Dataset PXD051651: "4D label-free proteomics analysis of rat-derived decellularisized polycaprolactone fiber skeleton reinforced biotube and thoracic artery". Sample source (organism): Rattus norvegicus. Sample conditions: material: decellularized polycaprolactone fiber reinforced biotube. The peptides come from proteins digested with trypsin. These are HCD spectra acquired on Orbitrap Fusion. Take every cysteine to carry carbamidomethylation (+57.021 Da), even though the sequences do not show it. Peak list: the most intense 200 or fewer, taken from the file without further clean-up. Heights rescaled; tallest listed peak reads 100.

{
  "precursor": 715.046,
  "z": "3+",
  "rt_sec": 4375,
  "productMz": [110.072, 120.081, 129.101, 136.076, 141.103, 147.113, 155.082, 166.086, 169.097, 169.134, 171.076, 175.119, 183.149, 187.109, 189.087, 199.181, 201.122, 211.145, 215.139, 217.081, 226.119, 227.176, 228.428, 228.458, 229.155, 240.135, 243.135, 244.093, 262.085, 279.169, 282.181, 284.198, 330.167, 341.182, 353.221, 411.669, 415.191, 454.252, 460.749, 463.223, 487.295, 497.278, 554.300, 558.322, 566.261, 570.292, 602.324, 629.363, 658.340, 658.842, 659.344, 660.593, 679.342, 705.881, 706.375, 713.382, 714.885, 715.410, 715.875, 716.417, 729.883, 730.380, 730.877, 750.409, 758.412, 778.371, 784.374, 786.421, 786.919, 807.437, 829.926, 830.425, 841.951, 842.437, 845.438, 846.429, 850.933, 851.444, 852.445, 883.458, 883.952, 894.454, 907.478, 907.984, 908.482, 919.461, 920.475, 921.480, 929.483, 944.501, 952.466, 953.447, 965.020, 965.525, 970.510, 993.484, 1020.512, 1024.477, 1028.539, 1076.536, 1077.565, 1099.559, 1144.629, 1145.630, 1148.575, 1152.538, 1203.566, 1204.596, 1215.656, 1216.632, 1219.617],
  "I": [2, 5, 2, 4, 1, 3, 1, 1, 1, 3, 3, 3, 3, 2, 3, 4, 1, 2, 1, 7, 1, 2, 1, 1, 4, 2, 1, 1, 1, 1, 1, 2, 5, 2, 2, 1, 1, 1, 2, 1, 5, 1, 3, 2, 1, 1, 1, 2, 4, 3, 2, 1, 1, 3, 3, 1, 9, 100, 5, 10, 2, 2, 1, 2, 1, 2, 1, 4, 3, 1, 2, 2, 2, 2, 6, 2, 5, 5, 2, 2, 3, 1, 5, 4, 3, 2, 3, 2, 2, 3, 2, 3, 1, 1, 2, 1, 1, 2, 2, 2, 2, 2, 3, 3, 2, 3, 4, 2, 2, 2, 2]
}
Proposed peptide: TDILEINEASLVSEAAPDKK (confidence 0.99)
Explained intensity: 23%; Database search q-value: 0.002; Protein: Interferon activated gene 204 (Mnda, Q5U2R8); Protein's organism: Rattus norvegicus; Observed mass: 2142.116 Da; Order not fixed by the main ion series: T1-D2, N7-E8, S10-L11, P17-K19
Labelled peaks:
129.101  y1-H2O
147.113  y1
187.109  y3-NH3++
189.087  a2
217.081  b2
240.135  int. AAP
330.167  b3
341.182  int. PDK
487.295  y4
558.322  y5
629.363  y6
729.883  y14++
730.380  y14++ isotope
730.877  y14++ 2nd isotope
758.412  y7
786.421  y15++
786.919  y15++ isotope
841.951  y16-H2O++
842.437  y16-NH3++
845.438  y8
850.933  y16++
907.478  y17++
907.984  y17++ isotope
908.482  y17++ 2nd isotope
944.501  y9
1144.629  y11
1145.630  y11 isotope
1215.656  y12